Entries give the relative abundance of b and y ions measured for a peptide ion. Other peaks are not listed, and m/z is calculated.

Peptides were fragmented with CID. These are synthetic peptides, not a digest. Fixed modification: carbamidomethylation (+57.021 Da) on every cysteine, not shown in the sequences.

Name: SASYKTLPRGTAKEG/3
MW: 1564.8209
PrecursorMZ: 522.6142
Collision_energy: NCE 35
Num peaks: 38
159.076 3 b2
167.092 1 y3 2+
205.082 3 y2
246.108 4 b3
253.134 1 y5 2+
269.137 1 b5 2+
319.661 1 b6 2+
333.177 2 y3
359.696 1 y7 2+
376.203 1 b7 2+
404.214 2 y4
408.222 12 y8 2+
409.172 4 b4
464.764 15 y9 2+
502.780 7 b9 2+
505.262 21 y5
515.288 14 y10 2+
531.291 2 b10 2+
537.267 2 b5
562.283 3 y6
579.336 26 y11 2+
581.814 3 b11 2+
617.333 15 b12 2+
638.314 5 b6
660.867 21 y12 2+
681.380 100 b13 2+
704.383 85 y13 2+
718.384 2 y7
739.902 3 y14 2+
751.398 3 b7
815.437 8 y8
848.451 2 b8
928.521 2 y9
1004.552 1 b9
1029.569 4 y10
1061.574 1 b10
1157.664 1 y11
1233.659 1 b12

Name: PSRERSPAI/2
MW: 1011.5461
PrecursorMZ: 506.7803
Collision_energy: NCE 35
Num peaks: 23
185.092 6 b2
203.139 4 y2
235.622 1 b4 2+
272.166 1 y5 2+
300.192 20 y3
313.672 21 b5 2+
336.687 1 y6 2+
341.193 16 b3
357.188 27 b6 2+
387.224 15 y4
405.714 7 b7 2+
414.738 31 y7 2+
441.233 100 b8 2+
458.254 21 y8 2+
470.236 33 b4
543.325 40 y5
626.337 14 b5
672.367 32 y6
713.369 2 b6
810.422 1 b7
828.469 1 y7
881.459 3 b8
915.501 1 y8

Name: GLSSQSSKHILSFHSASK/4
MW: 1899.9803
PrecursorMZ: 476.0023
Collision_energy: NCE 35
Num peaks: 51
147.113 1 y1
153.095 1 y3 2+
171.113 4 b2
196.611 1 y4 2+
226.119 1 y6 3+
234.145 1 y2
255.129 1 y7 3+
258.145 1 b3
265.140 1 y5 2+
292.824 1 y8 3+
305.182 1 y3
338.674 1 y6 2+
342.517 1 b10 3+
345.177 1 b4
376.205 3 y10 3+
380.212 1 b11 3+
382.190 1 y7 2+
392.214 3 y4
409.223 1 b12 3+
438.732 3 y8 2+
447.914 2 y12 3+
456.730 2 b9 2+
458.245 3 b13 3+
495.274 2 y9 2+
503.932 3 b14 3+
513.272 1 b10 2+
519.611 2 y14 3+
529.273 1 y5
532.943 1 b15 3+
548.622 5 y15 3+
556.622 1 b16 3+
560.267 2 b6
563.804 1 y10 2+
577.632 100 y16 3+
585.632 3 b17 3+
613.330 1 b12 2+
627.851 1 y11 2+
647.299 1 b7
671.367 1 y12 2+
676.341 1 y6
686.865 1 b13 2+
714.883 1 y13 2+
755.394 1 b14 2+
763.373 2 y7
775.394 1 b8
778.913 1 y14 2+
822.429 1 y15 2+
834.429 1 b16 2+
876.457 1 y8
912.453 1 b9
989.541 1 y9

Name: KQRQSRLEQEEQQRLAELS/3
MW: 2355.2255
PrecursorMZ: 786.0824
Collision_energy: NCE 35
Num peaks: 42
257.161 1 b2
271.164 1 b4 2+
314.680 2 b5 2+
348.177 4 y3
392.730 10 b6 2+
413.262 10 b3
419.214 4 y4
449.272 11 b7 2+
513.794 63 b8 2+
532.298 3 y5
537.283 3 y9 2+
541.320 8 b4
577.823 7 b9 2+
601.804 8 y10 2+
628.353 20 b5
642.344 100 b10 2+
665.833 6 y11 2+
688.399 11 y6
706.866 48 b11 2+
730.355 18 y12 2+
770.895 30 b12 2+
816.457 8 y7
834.924 15 b13 2+
864.947 8 y14 2+
897.538 1 b7
908.463 12 y15 2+
944.516 29 y8
969.517 6 b15 2+
972.493 31 y16 2+
1005.035 6 b16 2+
1026.580 10 b8
1050.543 9 y17 2+
1069.557 3 b17 2+
1073.559 40 y9
1114.573 6 y18 2+
1154.639 3 b9
1202.601 8 y10
1283.682 1 b10
1330.660 16 y11
1412.724 1 b11
1459.702 2 y12
1572.786 6 y13

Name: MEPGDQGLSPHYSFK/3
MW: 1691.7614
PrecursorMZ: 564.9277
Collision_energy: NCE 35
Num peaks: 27
191.110 1 y3 2+
261.090 12 b2
294.181 1 y2
341.171 1 y5 2+
358.143 1 b3
381.213 1 y3
389.698 1 y6 2+
415.165 1 b4
433.214 1 y7 2+
518.267 1 y9 2+
530.192 1 b5
544.277 1 y4
575.253 1 b11 2+
582.296 1 y10 2+
658.250 1 b6
668.320 1 y12 2+
681.336 1 y5
715.272 1 b7
716.846 100 y13 2+
773.835 1 b14 2+
778.388 1 y6
781.368 2 y14 2+
828.356 1 b8
865.420 1 y7
915.388 1 b9
1035.526 1 y9
1163.584 1 y10

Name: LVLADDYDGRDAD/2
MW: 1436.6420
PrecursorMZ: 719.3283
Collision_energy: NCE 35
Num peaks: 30
205.082 1 y2
213.160 8 b2
320.109 2 y3
326.244 13 b3
397.281 9 b4
406.164 1 y7 2+
476.210 5 y4
512.308 9 b5
521.191 1 y9 2+
533.231 25 y5
556.710 2 y10 2+
559.777 3 b10 2+
613.252 100 y11 2+
617.291 21 b11 2+
627.335 12 b6
648.258 35 y6
652.810 59 b12 2+
662.786 7 y12 2+
790.398 12 b7
811.322 26 y7
905.425 11 b8
926.349 27 y8
962.447 2 b9
1041.376 61 y9
1112.413 54 y10
1118.548 11 b10
1225.497 52 y11
1233.575 3 b11
1304.612 1 b12
1324.565 1 y12

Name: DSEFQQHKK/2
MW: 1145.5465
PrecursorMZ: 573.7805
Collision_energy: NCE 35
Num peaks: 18
203.066 1 b2
270.666 1 y4 2+
275.208 13 y2
332.109 8 b3
408.230 19 y6 2+
412.267 12 y3
436.680 8 b7 2+
472.751 15 y7 2+
479.177 9 b4
516.267 100 y8 2+
540.325 12 y4
607.236 2 b5
668.384 12 y5
735.294 4 b6
815.452 19 y6
872.353 22 b7
944.495 3 y7
1000.448 26 b8